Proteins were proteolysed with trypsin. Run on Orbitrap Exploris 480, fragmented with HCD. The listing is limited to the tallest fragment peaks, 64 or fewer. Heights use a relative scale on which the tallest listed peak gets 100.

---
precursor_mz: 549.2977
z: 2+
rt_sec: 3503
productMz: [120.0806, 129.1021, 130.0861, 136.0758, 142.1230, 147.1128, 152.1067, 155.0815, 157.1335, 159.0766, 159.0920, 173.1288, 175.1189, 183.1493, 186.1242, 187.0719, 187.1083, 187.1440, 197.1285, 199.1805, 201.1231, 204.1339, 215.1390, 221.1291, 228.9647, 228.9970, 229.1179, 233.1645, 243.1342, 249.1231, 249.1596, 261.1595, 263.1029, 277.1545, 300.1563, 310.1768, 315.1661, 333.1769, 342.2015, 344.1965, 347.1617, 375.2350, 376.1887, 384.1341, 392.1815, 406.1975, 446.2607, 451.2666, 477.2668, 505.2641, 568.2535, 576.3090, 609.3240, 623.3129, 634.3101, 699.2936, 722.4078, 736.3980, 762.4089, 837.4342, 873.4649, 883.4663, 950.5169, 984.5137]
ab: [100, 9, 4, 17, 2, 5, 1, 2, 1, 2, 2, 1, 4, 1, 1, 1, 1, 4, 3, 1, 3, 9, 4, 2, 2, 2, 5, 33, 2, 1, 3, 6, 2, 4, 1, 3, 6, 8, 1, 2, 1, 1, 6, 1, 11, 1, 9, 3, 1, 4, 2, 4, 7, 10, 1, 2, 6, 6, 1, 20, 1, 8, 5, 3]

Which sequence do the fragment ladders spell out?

The precursor m/z of 549.2977 at charge 2+ translates to a neutral mass of 1096.581 Da.

y series | from C-terminus | start H2O + H+ (19.018):
y1 147.1128: +128.0950 = K
y2 204.1339: +57.0211 = G
y3 333.1769: +129.0430 = E
y4 446.2607: +113.0838 = L/I
y5 609.3240: +163.0633 = Y
y6 722.4078: +113.0838 = L/I
y7 837.4342: +115.0264 = D
y8 950.5169: +113.0827 = L/I
Gap between the last y ion and the whole peptide (MH+): 147.07 = F

b series, N-terminal residue first, counted from a proton (1.007):
b2 261.1595: +260.1522 = a mass that would fit F + L/I
b3 376.1887: +115.0292 = D

Result: FLDLYLEGK, 1096.580 Da (calculated). These steps cannot tell L from I.

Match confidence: 0.99
Fragment annotation:
- F immonium, 120.0806
- y1-H2O, 129.1021
- y1-NH3, 130.0861
- Y immonium, 136.0758
- y1, 147.1128
- internal EG-CO, 159.0766
- y2-H2O, 186.1242
- internal EG, 187.0719
- y2-NH3, 187.1083
- internal LD-CO, 201.1231
- y2, 204.1339
- internal LE-CO, 215.1390
- internal LD, 229.1179
- a2, 233.1645
- internal LE, 243.1342
- internal LY-CO, 249.1596
- b2, 261.1595
- internal LY, 277.1545
- internal LEG, 300.1563
- y3-H2O, 315.1661
- y3, 333.1769
- internal LDL, 342.2015
- b3, 376.1887
- internal DLY, 392.1815
- internal YLE, 406.1975
- y4, 446.2607
- internal LDLY, 505.2641
- y5, 609.3240
- y6, 722.4078
- y7, 837.4342
- y8, 950.5169